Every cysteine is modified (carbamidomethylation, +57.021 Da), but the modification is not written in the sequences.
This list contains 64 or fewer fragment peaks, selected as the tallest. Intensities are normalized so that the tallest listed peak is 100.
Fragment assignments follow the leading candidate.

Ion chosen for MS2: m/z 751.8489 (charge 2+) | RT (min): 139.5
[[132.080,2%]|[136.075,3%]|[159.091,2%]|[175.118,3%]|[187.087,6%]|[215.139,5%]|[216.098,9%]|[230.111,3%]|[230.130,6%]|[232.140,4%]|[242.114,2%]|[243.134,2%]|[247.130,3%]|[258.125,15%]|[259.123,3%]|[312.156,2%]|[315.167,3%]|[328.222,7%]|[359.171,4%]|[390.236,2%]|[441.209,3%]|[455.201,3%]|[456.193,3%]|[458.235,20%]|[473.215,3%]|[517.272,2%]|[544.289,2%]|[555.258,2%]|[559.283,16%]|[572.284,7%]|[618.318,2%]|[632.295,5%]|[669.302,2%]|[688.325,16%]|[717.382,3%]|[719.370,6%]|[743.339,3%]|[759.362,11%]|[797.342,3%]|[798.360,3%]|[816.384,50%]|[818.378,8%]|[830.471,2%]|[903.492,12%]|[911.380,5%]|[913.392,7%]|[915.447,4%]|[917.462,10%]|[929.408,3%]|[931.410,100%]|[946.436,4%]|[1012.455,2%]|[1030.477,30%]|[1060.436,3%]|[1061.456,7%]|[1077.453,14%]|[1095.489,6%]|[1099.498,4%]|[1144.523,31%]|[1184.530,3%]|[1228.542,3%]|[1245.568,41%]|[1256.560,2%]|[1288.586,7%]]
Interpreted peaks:
- 175.118: y1+
- 232.140: y2+
- 458.235: y4+
- 559.283: y5+
- 688.325: y6+
- 759.362: y7+
- 816.384: y8+
- 931.410: y9+
- 1030.477: y10+
- 1144.523: y11+
- 1245.568: y12+
- 258.125: b2+
- 359.171: b3+
- 473.215: b4+
- 572.284: b5+
- 441.209: y4-NH3+
- 913.392: y9-H2O+
- 1228.542: y12-NH3+
- 455.201: b4-H2O+
- 555.258: b5-NH3+
- 669.302: b6-H2O+
- 230.130: a2+
- 544.289: a5+
- 743.339: precursor-NH3++
- 216.098: int TN
- 315.167: int TNV
- 159.091: W immonium
Ranked matches:
1. AWTNVDGAETPEGR: 0.99
Molecular formula: C63H95N19O24; Theoretical neutral mass: 1501.6797 Da; Matched intensity: 70%; Backbone bonds with an ion: 11 of 13; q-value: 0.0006; Neutral mass: 1501.683 Da; Peptide ends: one end was not made by the enzyme

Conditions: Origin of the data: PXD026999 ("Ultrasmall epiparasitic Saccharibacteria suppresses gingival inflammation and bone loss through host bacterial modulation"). Source organism: Schaalia odontolytica. Digestion protease: trypsin. The data come from Orbitrap Fusion.